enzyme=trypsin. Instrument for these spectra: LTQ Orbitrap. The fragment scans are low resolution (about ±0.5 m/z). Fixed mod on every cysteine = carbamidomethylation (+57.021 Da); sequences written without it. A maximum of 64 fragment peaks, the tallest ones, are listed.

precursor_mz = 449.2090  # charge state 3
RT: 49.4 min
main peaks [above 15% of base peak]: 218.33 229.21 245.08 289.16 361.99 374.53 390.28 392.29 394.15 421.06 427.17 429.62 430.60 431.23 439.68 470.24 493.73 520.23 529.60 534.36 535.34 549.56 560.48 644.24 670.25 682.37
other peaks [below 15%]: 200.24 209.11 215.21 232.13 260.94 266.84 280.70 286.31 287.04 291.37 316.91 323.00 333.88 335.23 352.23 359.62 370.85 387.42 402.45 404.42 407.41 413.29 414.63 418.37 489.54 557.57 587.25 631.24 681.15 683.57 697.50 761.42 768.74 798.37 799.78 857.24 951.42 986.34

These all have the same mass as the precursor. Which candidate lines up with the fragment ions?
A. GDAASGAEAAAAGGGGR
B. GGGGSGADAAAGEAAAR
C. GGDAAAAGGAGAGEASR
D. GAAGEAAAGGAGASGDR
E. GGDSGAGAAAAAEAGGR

GGDSGAGAAAAAEAGGR, listed as E.

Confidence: almost certain, 99%
Matched peaks:
b14²⁺: 529.60
b14-H2O²⁺: 520.23
y3: 289.16
b12²⁺: 429.62
b11²⁺: 394.15
y6: 560.48
b13²⁺: 493.73
b6-H2O: 427.17
b9: 644.24
y9²⁺: 387.42
y2: 232.13
y5: 489.54
b13: 986.34
y2-NH3: 215.21
b9²⁺: 323.00
y6²⁺: 280.70
y7: 631.24